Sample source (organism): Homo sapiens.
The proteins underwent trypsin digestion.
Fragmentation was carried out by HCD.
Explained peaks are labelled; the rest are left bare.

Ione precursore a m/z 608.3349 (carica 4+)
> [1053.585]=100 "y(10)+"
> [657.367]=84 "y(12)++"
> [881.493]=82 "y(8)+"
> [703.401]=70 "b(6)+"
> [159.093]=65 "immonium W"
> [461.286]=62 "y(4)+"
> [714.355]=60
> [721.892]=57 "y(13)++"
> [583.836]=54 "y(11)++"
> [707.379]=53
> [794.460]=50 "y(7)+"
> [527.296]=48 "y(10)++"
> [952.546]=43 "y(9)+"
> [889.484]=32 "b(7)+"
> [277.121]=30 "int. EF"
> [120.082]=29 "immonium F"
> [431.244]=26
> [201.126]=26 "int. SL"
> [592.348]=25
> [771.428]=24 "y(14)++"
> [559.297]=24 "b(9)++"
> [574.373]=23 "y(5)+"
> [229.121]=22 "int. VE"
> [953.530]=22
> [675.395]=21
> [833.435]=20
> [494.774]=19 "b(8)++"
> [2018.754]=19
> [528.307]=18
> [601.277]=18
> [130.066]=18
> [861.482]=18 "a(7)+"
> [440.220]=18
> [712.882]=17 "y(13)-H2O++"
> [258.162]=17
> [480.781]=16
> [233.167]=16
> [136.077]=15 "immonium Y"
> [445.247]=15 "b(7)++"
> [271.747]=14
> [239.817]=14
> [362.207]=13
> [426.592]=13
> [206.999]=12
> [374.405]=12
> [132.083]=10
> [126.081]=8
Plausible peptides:
#1 KRSMSLWVEFITASGYLSARK (99%)
Chemical formula: C110H176N30O30S; Calculated monoisotopic mass: 2429.2889 Da; Explained intensity: 69%; Cleavages seen: 11 of 20; Neutral mass: 2429.310 Da